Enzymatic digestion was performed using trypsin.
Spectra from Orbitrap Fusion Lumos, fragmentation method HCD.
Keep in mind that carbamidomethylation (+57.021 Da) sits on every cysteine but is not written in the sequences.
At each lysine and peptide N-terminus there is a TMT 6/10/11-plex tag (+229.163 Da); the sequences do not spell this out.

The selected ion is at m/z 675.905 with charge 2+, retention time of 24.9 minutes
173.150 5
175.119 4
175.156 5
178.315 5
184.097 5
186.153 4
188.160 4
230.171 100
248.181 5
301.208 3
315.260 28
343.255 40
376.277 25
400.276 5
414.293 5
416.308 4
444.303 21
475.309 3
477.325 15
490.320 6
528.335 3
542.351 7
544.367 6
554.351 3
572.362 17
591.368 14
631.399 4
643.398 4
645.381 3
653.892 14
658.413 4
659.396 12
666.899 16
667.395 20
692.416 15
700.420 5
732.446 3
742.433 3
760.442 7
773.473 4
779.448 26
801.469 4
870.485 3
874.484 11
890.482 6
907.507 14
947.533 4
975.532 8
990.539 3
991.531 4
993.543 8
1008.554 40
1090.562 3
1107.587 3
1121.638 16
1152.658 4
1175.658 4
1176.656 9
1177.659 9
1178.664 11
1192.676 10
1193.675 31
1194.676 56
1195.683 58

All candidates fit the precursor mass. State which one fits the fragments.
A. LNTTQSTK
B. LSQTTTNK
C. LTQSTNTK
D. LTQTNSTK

Answer: C
How many b and y ions does each candidate match? 8 for A, 9 for B, 14 for C and 10 for D.

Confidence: 0.99
Assigned peaks:
230.171  intact tag
343.255  b1
1008.554  y7
315.260  a1
779.448  y5
376.277  y1
444.303  b2
667.395  precursor-NH3^2+
572.362  b3
666.899  precursor-H2O^2+
477.325  y2
692.416  y4
907.507  y6
591.368  y3
659.396  b4
874.484  b6
975.532  b7
760.442  b5
544.367  a3
890.482  y6-NH3
416.308  a2
991.531  y7-NH3
947.533  a7
631.399  a4
554.351  b3-H2O
990.539  y7-H2O
732.446  a5
742.433  b5-H2O